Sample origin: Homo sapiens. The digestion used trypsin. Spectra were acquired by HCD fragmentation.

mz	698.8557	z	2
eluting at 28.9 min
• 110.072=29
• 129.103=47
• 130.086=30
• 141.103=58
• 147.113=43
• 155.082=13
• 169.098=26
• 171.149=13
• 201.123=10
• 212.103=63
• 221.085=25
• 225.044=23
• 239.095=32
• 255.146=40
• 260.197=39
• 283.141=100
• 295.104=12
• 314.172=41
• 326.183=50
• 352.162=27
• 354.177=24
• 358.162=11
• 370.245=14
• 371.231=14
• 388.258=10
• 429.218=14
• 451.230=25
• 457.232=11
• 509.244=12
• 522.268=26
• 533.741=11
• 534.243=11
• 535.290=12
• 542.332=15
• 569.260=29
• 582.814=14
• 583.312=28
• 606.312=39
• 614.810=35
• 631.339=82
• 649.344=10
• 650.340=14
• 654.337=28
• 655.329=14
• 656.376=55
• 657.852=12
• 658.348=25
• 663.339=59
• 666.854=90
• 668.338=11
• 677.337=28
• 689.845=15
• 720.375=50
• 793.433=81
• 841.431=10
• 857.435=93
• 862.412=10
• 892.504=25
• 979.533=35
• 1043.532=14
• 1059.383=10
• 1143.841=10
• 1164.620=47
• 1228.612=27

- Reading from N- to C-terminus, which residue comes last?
  Lysine, symbol K.

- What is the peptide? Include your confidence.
  * APGGASVHNAM[Oxidation]QLK 99%

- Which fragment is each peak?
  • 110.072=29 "imm H"
• 129.103=47 "y1-H2O"
• 130.086=30 "y1-NH3"
• 141.103=58 "a2"
• 147.113=43 "y1"
• 155.082=13 "internal-PG"
• 169.098=26 "b2"
• 171.149=13 "?"
• 201.123=10 "?"
• 212.103=63 "internal-PGG"
• 221.085=25 "?"
• 225.044=23 "?"
• 239.095=32 "?"
• 255.146=40 "a4"
• 260.197=39 "y2"
• 283.141=100 "b4"
• 295.104=12 "?"
• 314.172=41 "?"
• 326.183=50 "a5"
• 352.162=27 "?"
• 354.177=24 "b5"
• 358.162=11 "?"
• 370.245=14 "y3-H2O"
• 371.231=14 "y3-NH3"
• 388.258=10 "y3"
• 429.218=14 "y7++"
• 451.230=25 "?"
• 457.232=11 "?"
• 509.244=12 "?"
• 522.268=26 "y9++"
• 533.741=11 "?"
• 534.243=11 "?"
• 535.290=12 "y4"
• 542.332=15 "y5-CH4SO"
• 569.260=29 "b12++"
• 582.814=14 "y12-CH4SO++"
• 583.312=28 "?"
• 606.312=39 "?"
• 614.810=35 "y12++"
• 631.339=82 "y13-CH4SO++"
• 649.344=10 "a8"
• 650.340=14 "?"
• 654.337=28 "y13-H2O++"
• 655.329=14 "?"
• 656.376=55 "y6-CH4SO"
• 657.852=12 "?"
• 658.348=25 "?"
• 663.339=59 "y13++"
• 666.854=90 "precursor-CH4SO++"
• 668.338=11 "?"
• 677.337=28 "b8"
• 689.845=15 "precursor-H2O++"
• 720.375=50 "y6"
• 793.433=81 "y7-CH4SO"
• 841.431=10 "?"
• 857.435=93 "y7"
• 862.412=10 "b10"
• 892.504=25 "y8-CH4SO"
• 979.533=35 "y9-CH4SO"
• 1043.532=14 "y9"
• 1059.383=10 "?"
• 1143.841=10 "?"
• 1164.620=47 "y12-CH4SO"
• 1228.612=27 "y12"